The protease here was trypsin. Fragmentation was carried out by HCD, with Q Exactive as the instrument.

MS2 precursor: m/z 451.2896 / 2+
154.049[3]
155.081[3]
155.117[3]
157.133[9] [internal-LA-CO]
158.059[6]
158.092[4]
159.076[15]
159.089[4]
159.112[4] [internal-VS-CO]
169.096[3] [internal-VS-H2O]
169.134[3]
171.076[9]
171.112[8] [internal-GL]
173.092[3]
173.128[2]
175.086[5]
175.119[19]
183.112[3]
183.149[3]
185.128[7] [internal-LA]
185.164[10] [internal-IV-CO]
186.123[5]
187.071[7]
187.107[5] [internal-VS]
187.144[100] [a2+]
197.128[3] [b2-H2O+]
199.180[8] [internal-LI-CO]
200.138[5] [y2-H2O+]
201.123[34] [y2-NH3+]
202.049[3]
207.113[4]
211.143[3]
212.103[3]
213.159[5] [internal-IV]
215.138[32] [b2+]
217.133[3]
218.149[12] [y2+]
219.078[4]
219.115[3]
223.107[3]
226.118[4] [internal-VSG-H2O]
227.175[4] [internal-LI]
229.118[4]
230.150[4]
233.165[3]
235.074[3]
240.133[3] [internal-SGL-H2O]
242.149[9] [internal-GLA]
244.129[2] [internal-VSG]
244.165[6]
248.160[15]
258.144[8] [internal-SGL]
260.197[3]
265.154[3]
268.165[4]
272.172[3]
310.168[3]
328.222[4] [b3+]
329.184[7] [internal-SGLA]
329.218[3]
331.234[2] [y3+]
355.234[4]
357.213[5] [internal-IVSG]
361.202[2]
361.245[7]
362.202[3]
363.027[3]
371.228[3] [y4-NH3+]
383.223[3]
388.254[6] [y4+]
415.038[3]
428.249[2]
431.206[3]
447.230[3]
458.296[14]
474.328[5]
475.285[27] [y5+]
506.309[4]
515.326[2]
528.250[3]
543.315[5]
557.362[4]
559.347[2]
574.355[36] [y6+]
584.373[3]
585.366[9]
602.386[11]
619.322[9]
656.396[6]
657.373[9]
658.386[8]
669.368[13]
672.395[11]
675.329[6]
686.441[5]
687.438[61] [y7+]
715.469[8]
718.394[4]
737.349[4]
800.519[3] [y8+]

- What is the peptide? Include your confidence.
  1. TLIVSGLAK (confidence 99%)
Likely co-fragmented peptide: DAIQIITK [z=2] - 187.07 b2+, 248.16 y2+, 361.25 y3+, 474.33 y4+, 602.39 y5+, 715.47 y6+